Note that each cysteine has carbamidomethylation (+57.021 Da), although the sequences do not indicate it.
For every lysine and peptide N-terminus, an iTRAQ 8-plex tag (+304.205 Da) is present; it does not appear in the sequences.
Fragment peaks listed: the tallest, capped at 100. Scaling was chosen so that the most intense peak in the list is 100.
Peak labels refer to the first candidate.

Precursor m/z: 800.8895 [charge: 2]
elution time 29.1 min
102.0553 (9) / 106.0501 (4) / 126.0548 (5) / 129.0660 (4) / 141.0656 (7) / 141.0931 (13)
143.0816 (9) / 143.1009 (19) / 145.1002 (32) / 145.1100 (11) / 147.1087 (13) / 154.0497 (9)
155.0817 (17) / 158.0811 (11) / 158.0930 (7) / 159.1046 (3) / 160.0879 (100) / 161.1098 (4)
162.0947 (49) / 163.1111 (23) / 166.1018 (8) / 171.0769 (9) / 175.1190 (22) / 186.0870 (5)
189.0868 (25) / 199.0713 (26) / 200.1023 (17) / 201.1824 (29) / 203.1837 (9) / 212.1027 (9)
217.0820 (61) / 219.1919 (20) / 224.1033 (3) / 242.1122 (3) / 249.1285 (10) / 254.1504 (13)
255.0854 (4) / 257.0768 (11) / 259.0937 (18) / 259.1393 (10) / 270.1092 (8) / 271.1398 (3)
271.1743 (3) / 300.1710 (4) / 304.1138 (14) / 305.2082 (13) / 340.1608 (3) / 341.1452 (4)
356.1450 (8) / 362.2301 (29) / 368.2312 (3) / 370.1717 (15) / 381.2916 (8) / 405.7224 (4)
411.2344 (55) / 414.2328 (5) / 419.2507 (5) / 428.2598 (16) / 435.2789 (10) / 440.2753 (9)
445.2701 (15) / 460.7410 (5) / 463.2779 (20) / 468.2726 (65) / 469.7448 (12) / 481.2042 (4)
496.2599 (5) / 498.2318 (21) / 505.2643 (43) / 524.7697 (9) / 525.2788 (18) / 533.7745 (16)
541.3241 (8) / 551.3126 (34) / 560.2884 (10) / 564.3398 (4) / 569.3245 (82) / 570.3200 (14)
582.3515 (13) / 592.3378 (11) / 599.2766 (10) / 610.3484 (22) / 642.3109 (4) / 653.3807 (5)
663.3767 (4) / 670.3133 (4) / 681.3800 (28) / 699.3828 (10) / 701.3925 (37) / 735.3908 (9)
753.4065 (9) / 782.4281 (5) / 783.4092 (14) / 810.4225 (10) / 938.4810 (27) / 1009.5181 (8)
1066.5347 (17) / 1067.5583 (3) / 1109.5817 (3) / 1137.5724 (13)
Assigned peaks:
| m/z | ion |
|---|---|
| 102.06 | imm E |
| 106.05 | y1 |
| 200.10 | internal AGA |
| 217.08 | y2-18 |
| 224.10 | internal PSG-18 |
| 242.11 | internal PSG |
| 271.14 | internal AGAA |
| 304.11 | y3-18 |
| 305.21 | intact tag |
| 370.17 | internal PSGQ |
| 440.28 | a1 |
| 468.27 | b1 |
| 541.32 | a2 |
| 551.31 | b2-18 |
| 569.32 | b2 |
| 735.39 | b4-18 |
| 753.41 | b4 |
| 782.43 | a5 |
| 810.42 | b5 |
| 938.48 | b6 |
| 1009.52 | b7 |
| 1066.53 | b8 |
| 1109.58 | a9 |
| 1137.57 | b9 |
Proposed peptide: YTPSGQAGAAASES, high
Formula: C60[13C]7H105N18[15N]O26; Calculated monoisotopic mass: 1599.7683 Da; Precursor mass error: -2.4 ppm; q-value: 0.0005; Peptide ends: one end was not made by the enzyme; Residues the ladder does not order: P3-S4, A10-E13

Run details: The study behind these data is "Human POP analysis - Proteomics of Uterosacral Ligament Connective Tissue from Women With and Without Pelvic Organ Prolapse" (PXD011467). Material from Homo sapiens was analysed. Sample conditions: material: uterosacral ligament connective tissue. Proteins were cut into peptides with trypsin. Instrument used: Q Exactive.